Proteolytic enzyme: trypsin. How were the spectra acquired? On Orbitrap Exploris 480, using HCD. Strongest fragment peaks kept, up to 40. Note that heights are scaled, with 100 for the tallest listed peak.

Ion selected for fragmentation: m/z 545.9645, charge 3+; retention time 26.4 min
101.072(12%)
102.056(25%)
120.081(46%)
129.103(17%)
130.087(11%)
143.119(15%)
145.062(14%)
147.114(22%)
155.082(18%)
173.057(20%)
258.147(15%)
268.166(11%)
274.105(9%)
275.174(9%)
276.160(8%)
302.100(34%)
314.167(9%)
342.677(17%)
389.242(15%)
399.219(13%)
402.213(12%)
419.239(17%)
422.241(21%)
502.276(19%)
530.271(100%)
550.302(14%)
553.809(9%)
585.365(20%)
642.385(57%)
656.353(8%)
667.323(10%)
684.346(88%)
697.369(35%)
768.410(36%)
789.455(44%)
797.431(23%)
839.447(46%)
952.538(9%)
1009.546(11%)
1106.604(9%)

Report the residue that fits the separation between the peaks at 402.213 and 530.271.
The observed gap, 128.058, agrees with the residue mass of glutamine (Q), 128.059.

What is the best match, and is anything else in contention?
RGSTQPGLAAFQFQK
Confidence: 99%

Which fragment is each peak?
101.072: imm. Q; 120.081: imm. F; 129.103: y1-H2O; 130.087: y1-NH3; 145.062: internal GS; 147.114: y1; 155.082: internal PG; 258.147: y2-NH3; 268.166: internal PGL; 275.174: y2; 314.167: b6 2+; 342.677: b7 2+; 399.219: b8 2+; 402.213: b4; 422.241: y3; 502.276: a5; 530.271: b5; 550.302: y4; 553.809: y10 2+; 656.353: a7; 667.323: b7-NH3; 684.346: b7; 697.369: y5; 768.410: y6; 797.431: b8; 839.447: y7; 952.538: y8; 1009.546: y9; 1106.604: y10

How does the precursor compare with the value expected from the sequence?
The computed m/z is 545.9582; the error is therefore +11.5 ppm.

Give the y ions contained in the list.
y1, y2, y3, y4, y5, y6, y7, y8, y9 and y10.